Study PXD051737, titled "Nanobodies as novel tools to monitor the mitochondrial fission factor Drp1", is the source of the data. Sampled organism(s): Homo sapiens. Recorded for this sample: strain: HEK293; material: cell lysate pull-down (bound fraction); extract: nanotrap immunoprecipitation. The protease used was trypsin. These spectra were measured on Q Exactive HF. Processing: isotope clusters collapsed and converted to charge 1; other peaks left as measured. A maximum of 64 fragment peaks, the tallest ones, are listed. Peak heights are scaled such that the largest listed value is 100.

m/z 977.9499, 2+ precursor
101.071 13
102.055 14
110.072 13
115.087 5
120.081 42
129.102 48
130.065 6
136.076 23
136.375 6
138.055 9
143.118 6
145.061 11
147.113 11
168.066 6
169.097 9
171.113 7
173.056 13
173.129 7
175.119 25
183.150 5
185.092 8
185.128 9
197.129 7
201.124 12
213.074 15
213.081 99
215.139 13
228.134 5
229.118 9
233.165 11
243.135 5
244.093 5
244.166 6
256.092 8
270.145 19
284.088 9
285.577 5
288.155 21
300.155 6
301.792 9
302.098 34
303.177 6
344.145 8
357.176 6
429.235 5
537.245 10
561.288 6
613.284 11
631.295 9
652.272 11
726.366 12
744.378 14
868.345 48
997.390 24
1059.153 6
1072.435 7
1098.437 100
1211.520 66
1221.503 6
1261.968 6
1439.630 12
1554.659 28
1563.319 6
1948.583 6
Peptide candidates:
- SSLLDDLLTESEDM[Dioxidation]AQR: 0.90
PTMs: dioxidation on M14
Calculated mass: 1953.8837 Da
Share of listed intensity explained: 50%
Cleavages seen: 12 of 16
Protein: Dynamin-1-like protein (DNM1L, O00429)
Location: 693-709
Measured neutral mass: 1953.885 Da
Fragment ions: imm Q at 101.071, imm E at 102.055, int(SL-CO) at 173.129, y1 at 175.119, int(LT-H2O) at 197.129, int(SL) at 201.124, int(LT) at 215.139, int(LD) at 229.118, b3-H2O at 270.145, b3 at 288.155, y2 at 303.177, int(LDD) at 344.145, int(SLLD) at 429.235, y4 at 537.245, b6-H2O at 613.284, b6 at 631.295, y5 at 652.272, b7-H2O at 726.366, b7 at 744.378, y7 at 868.345, y8 at 997.390, y9 at 1098.437, y10 at 1211.520, y12 at 1439.630, y13 at 1554.659